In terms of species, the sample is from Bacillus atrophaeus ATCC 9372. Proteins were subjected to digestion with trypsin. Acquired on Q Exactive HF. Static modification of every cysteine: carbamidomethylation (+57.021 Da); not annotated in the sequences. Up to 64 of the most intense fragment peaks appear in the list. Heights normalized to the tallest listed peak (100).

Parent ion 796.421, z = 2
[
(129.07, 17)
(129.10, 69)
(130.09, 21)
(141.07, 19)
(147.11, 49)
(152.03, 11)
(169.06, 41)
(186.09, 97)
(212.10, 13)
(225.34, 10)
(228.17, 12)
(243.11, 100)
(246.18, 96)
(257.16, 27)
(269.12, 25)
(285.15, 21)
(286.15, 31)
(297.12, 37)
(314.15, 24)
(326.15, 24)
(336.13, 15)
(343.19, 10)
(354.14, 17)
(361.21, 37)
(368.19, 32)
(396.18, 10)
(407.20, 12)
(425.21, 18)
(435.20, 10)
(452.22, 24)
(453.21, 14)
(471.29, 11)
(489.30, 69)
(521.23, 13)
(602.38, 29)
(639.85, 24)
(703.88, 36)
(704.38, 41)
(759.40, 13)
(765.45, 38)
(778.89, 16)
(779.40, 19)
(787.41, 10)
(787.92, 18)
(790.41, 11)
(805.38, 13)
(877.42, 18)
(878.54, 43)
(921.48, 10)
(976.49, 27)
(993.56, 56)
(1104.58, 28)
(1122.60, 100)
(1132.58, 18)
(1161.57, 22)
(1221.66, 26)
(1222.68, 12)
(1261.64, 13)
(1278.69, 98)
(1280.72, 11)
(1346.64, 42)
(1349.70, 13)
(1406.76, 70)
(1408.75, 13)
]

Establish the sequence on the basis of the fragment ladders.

Charge 2+ and m/z 796.421 put the neutral mass of the precursor at 1590.827 Da.

The y ladder begins at 19.018 (water plus a proton) and is read from the C-terminus:
y1 147.11: +128.09 = K
y2 246.18: +99.07 = V
y3 361.21: +115.03 = D
y4 489.30: +128.09 = K
y5 602.38: +113.08 = L/I
y6 765.45: +163.07 = Y
y7 878.54: +113.09 = L/I
y8 993.56: +115.02 = D
y9 1122.60: +129.04 = E
y10 1221.66: +99.06 = V
y11 1278.69: +57.03 = G
y ion 1406.76: +128.07 = a gap (could be Q, or A + G, in either order)
The last y ion falls 185.07 short of MH+, which corresponds to a gap (could be A + N, or G + Q, in either order)

b series | from N-terminus | start H+ (1.007):
b2 186.09: +185.08 = a gap (could be A + N, or G + Q, in either order)
b3 243.11: +57.02 = G
b4 314.15: +71.04 = A
b ion 1346.64: +1032.49 = a gap, not read here
The gap from the last b ion to the whole peptide (MH+, less water) is 227.18, which corresponds to a gap, not read here

Combined: <185.08>GAGVEDLYLKDVK. These steps give only the mass of each gap. Leu and Ile weigh the same, so both are written L.

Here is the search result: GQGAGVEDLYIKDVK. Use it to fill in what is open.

185.08 = GQ (calculated 185.080)
Its calculated mass is 1590.825 Da, and the precursor gives 1590.827.

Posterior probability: 99%
Annotated peaks:
* 129.07 = int. GA
* 129.10 = y1-H2O
* 130.09 = y1-NH3
* 147.11 = y1
* 169.06 = b2-NH3
* 186.09 = b2
* 228.17 = y2-H2O
* 243.11 = b3
* 246.18 = y2
* 285.15 = int. GAGV
* 286.15 = a4
* 297.12 = b4-NH3
* 314.15 = b4
* 343.19 = y3-H2O
* 354.14 = b5-NH3
* 361.21 = y3
* 452.22 = b6-H2O
* 453.21 = b6-NH3
* 471.29 = y4-H2O
* 489.30 = y4
* 602.38 = y5
* 639.85 = y11(2+)
* 703.88 = y13(2+)
* 704.38 = y13(2+) isotope
* 759.40 = y14-NH3(2+)
* 765.45 = y6
* 787.41 = prec-H2O(2+)
* 878.54 = y7
* 993.56 = y8
* 1104.58 = y9-H2O
* 1122.60 = y9
* 1221.66 = y10
* 1278.69 = y11
* 1346.64 = b13
* 1406.76 = y13